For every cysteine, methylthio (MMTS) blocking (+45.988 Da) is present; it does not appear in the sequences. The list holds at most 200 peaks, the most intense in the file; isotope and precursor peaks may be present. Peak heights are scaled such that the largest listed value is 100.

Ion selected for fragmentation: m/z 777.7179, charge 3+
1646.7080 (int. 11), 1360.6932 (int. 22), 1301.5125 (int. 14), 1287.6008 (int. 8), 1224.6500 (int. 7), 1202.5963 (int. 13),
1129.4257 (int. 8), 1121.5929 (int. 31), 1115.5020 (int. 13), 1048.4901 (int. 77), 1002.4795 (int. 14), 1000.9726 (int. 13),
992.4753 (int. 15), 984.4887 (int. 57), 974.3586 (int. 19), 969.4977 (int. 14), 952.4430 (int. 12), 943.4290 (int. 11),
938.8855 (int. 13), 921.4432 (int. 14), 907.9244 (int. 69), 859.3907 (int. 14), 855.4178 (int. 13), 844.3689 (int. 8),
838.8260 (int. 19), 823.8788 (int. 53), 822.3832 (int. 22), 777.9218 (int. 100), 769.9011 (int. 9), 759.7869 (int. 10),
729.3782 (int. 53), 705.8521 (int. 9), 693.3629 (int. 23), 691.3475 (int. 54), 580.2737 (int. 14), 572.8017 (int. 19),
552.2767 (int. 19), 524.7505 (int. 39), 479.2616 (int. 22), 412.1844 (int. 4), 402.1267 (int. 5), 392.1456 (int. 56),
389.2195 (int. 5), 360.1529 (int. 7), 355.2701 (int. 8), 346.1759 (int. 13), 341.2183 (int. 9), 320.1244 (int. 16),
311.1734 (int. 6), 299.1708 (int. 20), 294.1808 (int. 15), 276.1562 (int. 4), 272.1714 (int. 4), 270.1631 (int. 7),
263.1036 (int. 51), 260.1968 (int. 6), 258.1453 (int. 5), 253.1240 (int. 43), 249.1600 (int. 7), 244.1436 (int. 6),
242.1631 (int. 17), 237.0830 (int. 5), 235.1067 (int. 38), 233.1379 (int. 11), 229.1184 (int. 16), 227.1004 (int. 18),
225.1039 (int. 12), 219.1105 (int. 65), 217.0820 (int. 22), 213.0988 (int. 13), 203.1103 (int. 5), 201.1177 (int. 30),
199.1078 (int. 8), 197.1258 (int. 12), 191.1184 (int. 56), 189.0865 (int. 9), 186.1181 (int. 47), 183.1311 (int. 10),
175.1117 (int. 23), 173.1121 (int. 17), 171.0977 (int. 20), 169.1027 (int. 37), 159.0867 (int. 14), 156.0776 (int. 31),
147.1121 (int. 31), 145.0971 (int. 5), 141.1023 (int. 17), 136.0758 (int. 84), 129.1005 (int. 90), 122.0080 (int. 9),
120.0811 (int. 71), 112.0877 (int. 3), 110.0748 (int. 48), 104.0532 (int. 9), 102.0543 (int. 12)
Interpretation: unknown
Measured neutral mass: 2330.132 Da

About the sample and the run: Sample origin: Gallus gallus. The proteins underwent trypsin digestion. Spectrometer: Q Exactive.